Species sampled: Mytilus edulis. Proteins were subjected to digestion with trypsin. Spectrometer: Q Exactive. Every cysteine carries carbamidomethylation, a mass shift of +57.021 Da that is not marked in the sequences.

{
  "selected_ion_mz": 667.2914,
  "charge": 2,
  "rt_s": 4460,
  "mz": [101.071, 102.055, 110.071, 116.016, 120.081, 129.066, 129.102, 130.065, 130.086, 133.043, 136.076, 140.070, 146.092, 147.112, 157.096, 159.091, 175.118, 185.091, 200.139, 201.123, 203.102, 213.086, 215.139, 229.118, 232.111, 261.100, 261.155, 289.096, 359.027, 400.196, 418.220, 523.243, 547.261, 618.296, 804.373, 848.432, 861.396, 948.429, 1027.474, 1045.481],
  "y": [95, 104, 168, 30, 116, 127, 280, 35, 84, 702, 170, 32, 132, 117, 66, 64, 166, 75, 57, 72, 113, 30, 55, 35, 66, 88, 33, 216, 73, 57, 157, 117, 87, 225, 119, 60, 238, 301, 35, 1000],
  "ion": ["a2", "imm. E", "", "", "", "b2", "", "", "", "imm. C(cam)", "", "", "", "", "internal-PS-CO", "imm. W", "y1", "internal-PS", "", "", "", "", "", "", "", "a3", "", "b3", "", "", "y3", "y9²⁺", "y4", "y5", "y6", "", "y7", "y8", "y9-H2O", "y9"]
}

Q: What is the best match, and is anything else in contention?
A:
1) AGCPSGWAEGWR | secure

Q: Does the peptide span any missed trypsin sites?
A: Missed sites: 0.